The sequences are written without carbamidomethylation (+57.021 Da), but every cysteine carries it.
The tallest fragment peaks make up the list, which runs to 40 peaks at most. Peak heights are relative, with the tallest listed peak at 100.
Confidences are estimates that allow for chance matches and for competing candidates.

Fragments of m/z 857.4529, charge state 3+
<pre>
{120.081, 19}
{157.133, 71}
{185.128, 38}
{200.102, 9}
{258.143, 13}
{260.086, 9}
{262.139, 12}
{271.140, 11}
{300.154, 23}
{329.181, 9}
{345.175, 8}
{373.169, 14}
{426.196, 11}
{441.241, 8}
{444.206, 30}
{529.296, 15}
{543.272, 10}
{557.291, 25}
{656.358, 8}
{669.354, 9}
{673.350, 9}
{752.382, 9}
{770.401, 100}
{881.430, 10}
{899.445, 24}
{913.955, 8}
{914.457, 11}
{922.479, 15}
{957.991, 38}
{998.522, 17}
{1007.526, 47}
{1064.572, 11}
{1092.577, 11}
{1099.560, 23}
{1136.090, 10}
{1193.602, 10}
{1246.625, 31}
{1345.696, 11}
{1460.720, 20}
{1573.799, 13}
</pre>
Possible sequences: {"ALDSGIVAQAALDVFTVEPPAKDDK": "99%"}
Monoisotopic mass: 2569.3275 Da | Mass error: +3.6 ppm | Source protein: D-3-phosphoglycerate dehydrogenase (AXG93_1333s1150, A0A176WQX5) | Observed mass: 2569.337 Da
Marked peaks: 120.08 (imm. F); 157.13 (a2); 185.13 (b2); 200.10 (internal-AQ); 258.14 (internal-SGI); 260.09 (internal-DSG); 262.14 (y2); 271.14 (internal-AQA); 300.15 (b3); 373.17 (internal-LDSG); 426.20 (b5-H2O); 444.21 (b5); 529.30 (a6); 557.29 (b6); 656.36 (b7); 673.35 (y6); 770.40 (y7); 881.43 (y8-H2O); 899.45 (y8); 913.96 (y17-NH3++); 914.46 (y17-NH3++ isotope); 922.48 (y17++); 957.99 (y18++); 1007.53 (y19++); 1092.58 (y21++); 1099.56 (y10); 1136.09 (y22++); 1193.60 (y23++); 1246.63 (y11); 1345.70 (y12); 1460.72 (y13); 1573.80 (y14)

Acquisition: Sample species: Marchantia polymorpha. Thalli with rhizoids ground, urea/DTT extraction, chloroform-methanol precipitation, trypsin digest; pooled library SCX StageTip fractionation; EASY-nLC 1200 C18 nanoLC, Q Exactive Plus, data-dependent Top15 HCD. Sample conditions: run type: fraction series; material: thallus with rhizoids; pooled conditions: Tak-1, Tak-2, Mpfer-1, Mpmri-1; extract: strong cation exchange fractionation; fraction: SCX fraction 7. Digested with trypsin. Fragmentation was carried out by HCD, with Q Exactive Plus as the instrument.